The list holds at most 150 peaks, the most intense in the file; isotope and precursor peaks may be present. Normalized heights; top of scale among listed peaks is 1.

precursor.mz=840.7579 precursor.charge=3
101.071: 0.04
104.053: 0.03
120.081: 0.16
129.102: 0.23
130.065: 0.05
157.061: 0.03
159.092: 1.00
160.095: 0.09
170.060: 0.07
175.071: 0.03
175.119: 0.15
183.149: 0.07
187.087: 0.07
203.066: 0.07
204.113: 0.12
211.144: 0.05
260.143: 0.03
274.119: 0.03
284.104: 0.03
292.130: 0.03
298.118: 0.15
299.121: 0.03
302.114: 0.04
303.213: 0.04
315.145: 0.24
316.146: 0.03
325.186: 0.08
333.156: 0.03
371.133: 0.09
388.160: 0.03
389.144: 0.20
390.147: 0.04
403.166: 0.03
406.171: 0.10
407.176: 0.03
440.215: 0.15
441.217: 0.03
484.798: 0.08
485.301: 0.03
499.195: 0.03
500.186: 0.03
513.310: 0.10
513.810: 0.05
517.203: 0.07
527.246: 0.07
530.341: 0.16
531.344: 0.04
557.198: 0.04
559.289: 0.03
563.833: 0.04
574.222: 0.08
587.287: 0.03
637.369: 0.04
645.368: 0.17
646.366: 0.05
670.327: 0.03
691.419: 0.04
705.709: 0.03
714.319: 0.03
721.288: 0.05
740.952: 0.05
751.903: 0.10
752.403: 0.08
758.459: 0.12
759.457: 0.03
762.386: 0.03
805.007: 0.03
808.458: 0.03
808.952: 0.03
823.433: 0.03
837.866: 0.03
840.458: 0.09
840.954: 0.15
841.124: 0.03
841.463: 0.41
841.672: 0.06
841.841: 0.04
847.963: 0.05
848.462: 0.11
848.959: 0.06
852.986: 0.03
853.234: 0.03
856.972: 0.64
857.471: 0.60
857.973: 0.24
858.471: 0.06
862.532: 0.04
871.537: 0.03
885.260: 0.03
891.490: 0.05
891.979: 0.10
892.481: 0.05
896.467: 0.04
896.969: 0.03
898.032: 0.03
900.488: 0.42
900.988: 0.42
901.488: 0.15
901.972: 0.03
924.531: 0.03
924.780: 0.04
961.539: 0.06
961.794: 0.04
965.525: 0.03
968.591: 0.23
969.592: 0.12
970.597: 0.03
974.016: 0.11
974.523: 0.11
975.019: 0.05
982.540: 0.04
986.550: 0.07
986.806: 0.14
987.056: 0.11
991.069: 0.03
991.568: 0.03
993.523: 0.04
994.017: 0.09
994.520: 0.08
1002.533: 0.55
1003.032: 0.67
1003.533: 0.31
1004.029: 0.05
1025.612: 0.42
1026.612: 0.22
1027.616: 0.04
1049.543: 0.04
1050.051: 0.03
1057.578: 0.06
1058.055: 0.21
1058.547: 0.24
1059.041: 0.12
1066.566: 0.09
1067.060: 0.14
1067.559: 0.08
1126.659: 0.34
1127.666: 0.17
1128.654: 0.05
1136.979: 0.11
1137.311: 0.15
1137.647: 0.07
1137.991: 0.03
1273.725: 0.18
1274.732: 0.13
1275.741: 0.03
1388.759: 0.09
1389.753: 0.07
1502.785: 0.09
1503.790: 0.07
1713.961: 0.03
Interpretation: SDWQGFSPLNDFTGPLLDNLKR
Estimated probability: 99%
Mods: none | Share of listed intensity explained: 74% | Backbone bonds with an ion: 18 of 21 | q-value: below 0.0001 | Species: Akkermansia muciniphila | Measured neutral mass: 2519.252 Da | Residues the ladder does not order: S1-D2, P8-L9, N19-L20
Assigned peaks: 175.119 -> y1, 303.213 -> y2, 530.341 -> y4, 645.368 -> y5, 758.459 -> y6, 871.537 -> y7, 968.591 -> y8, 484.798 -> y8^2, 1025.612 -> y9, 513.310 -> y9^2, 1126.659 -> y10, 563.833 -> y10^2, 1273.725 -> y11, 637.369 -> y11^2, 1388.759 -> y12, 1502.785 -> y13, 751.903 -> y13^2, 856.972 -> y15^2, 900.488 -> y16^2, 974.016 -> y17^2, 1002.533 -> y18^2, 1066.566 -> y19^2, 203.066 -> b2, 389.144 -> b3, 517.203 -> b4, 574.222 -> b5, 721.288 -> b6, 847.963 -> y15-H2O^2, 848.462 -> y15-NH3^2, 891.490 -> y16-H2O^2, 891.979 -> y16-NH3^2, 993.523 -> y18-H2O^2, 994.017 -> y18-NH3^2, 1058.055 -> y19-NH3^2, 371.133 -> b3-H2O, 499.195 -> b4-H2O, 557.198 -> b5-NH3, 175.071 -> a2, 183.149 -> int. PL-CO, 211.144 -> int. PL, 274.119 -> int. DW-CO, 292.130 -> int. GFS, 302.114 -> int. DW, 315.145 -> int. WQ, 325.186 -> int. PLN, 333.156 -> int. QGF, 440.215 -> int. PLND, 587.287 -> int. PLNDF, 101.071 -> immonium Q, 120.081 -> immonium F, 159.092 -> immonium W, 160.095 -> immonium W 13C, 316.146 -> int. WQ 13C, 390.147 -> b3 13C, 441.217 -> int. PLND 13C, 485.301 -> y8^2 13C, 513.810 -> y9^2 13C, 531.344 -> y4 13C, 646.366 -> y5 13C, 752.403 -> y13^2 13C, 759.457 -> y6 13C, 848.959 -> y15-NH3^2 13C, 857.471 -> y15^2 13C, 857.973 -> y15^2 13C2, 858.471 -> y15^2 13C3, 892.481 -> y16-NH3^2 13C, 900.988 -> y16^2 13C, 901.488 -> y16^2 13C2, 969.592 -> y8 13C, 970.597 -> y8 13C2, 974.523 -> y17^2 13C, 975.019 -> y17^2 13C2, 994.520 -> y18-NH3^2 13C, 1003.032 -> y18^2 13C, 1003.533 -> y18^2 13C2, 1004.029 -> y18^2 13C3, 1026.612 -> y9 13C, 1027.616 -> y9 13C2, 1067.060 -> y19^2 13C, 1067.559 -> y19^2 13C2, 1127.666 -> y10 13C, 1274.732 -> y11 13C, 1275.741 -> y11 13C2, 1389.753 -> y12 13C, 1503.790 -> y13 13C

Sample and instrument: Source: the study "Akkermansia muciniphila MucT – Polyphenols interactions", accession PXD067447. Taxonomy: Akkermansia muciniphila ATCC BAA-835. Sample details: strain: MucT (ATCC BAA-835); material: cells; medium: basal medium; treatment: vehicle control; time: 12 h. The proteins were cleaved with trypsin. Instrument and fragmentation method: Orbitrap Exploris 480, HCD.